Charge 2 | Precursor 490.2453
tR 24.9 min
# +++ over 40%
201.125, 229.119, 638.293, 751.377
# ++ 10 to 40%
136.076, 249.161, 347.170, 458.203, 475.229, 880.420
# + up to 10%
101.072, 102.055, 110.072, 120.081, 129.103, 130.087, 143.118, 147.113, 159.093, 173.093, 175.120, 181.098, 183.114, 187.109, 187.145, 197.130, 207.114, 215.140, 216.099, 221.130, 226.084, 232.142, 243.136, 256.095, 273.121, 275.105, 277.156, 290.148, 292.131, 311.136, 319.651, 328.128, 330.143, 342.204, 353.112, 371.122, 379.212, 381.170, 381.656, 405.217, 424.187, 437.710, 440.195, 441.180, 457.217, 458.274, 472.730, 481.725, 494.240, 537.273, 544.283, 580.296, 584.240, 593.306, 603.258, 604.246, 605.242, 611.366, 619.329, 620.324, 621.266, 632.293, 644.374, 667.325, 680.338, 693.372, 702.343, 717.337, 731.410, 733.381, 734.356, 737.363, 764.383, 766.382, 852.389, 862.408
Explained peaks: no ion series assigned
Peptide call: unidentified

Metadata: The sample derives from Sus scrofa. Sample conditions: material: vocal fold; treatment: decellularized. The protein sample was treated with trypsin for digestion. The mass spectrometer used for acquisition was Orbitrap Fusion.